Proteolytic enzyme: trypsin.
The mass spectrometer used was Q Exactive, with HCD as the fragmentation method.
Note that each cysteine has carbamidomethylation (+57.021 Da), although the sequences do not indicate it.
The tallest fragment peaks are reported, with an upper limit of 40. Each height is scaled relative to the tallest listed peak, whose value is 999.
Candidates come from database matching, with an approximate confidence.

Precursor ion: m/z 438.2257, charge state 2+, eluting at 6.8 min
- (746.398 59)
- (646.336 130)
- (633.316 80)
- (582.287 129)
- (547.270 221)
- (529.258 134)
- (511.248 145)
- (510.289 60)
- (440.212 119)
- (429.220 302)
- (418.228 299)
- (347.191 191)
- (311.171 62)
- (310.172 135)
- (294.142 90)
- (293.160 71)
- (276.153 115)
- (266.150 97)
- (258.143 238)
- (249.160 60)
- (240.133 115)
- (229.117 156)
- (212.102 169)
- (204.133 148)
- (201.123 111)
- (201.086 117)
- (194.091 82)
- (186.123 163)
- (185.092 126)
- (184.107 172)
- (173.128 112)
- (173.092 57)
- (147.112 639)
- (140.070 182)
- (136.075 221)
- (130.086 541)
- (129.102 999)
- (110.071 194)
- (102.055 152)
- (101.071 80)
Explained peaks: 101.071 -> a1, 102.055 -> imm. E, 129.102 -> y1-H2O, 130.086 -> y1-NH3, 147.112 -> y1, 173.092 -> int. EA-CO, 173.128 -> int. TV-CO, 201.086 -> int. EA, 201.123 -> int. TV, 212.102 -> b2-H2O, 229.117 -> int. VE, 258.143 -> y2-H2O, 276.153 -> y2, 311.171 -> b3-H2O, 347.191 -> y3, 418.228 -> y4, 429.220 -> p-H2O^2, 440.212 -> b4-H2O, 511.248 -> b5-H2O, 529.258 -> b5, 547.270 -> y5, 582.287 -> b6-H2O, 646.336 -> y6
Proposed sequence: QTVEAAEK, 99%
Modifications: none | Calculated monoisotopic mass: 874.4396 Da | Intensity explained: 72% | Measured neutral mass: 874.437 Da | Residues whose order the peaks leave open: Q1-T2